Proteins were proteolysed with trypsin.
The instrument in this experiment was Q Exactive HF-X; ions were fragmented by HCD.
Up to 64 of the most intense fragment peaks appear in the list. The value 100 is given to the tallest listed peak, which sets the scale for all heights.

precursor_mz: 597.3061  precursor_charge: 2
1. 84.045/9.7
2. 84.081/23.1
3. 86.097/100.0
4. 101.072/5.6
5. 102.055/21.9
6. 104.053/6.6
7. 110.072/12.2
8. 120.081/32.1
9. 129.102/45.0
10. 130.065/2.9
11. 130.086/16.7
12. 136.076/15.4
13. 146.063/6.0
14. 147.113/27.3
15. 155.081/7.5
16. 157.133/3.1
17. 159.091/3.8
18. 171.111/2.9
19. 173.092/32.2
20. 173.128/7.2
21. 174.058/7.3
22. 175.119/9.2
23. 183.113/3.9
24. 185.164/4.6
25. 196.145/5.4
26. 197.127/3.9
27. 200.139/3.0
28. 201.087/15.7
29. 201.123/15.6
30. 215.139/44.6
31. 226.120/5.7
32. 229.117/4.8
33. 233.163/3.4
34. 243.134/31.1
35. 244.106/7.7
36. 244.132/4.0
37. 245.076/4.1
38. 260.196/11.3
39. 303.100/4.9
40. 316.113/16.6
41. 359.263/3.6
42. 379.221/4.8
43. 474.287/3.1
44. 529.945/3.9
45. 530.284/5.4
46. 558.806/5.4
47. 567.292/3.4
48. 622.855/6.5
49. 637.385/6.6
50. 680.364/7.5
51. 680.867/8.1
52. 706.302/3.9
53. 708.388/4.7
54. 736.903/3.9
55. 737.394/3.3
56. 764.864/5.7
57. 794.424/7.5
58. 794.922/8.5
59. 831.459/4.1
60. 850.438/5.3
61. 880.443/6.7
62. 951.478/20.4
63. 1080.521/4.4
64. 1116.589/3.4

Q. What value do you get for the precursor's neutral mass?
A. By the relation M = (m/z − 1.00728) × 2, M is 1192.598 Da.

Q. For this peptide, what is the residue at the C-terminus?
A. K (lysine).

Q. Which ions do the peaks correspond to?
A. 147.113 y_1+ +K, 359.263 y_3+ +LV, 474.287 y_4+ +D, 708.388 y_6+ +YA, 880.443 y_8+ +GD, 951.478 y_9+ +A, 1080.521 y_10+ +E, 243.134 b_2+ +LE, 129.102 y_1-H2O+, 130.086 y_1-NH3+, 215.139 a_2+, 84.045 immonium E-H2O, 84.081 immonium K-NH3, 86.097 immonium L/I, 102.055 immonium E, 136.076 immonium Y

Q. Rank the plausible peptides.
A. {"LEAGDYADLVK": "confident, 99%"}

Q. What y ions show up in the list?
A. y1, y3, y4, y6, y8, y9 and y10.

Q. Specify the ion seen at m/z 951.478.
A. That's y_9+ at m/z 951.478, in other words the last 9 residues (AGDYADLVK), charge 1+.

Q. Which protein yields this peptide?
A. Cytoskeleton-associated protein 5 (CKAP5, Q14008), residues 312 to 322.

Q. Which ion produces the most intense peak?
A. The peak at m/z 86.097 comes from immonium L/I, that is, the immonium ion of leucine or isoleucine.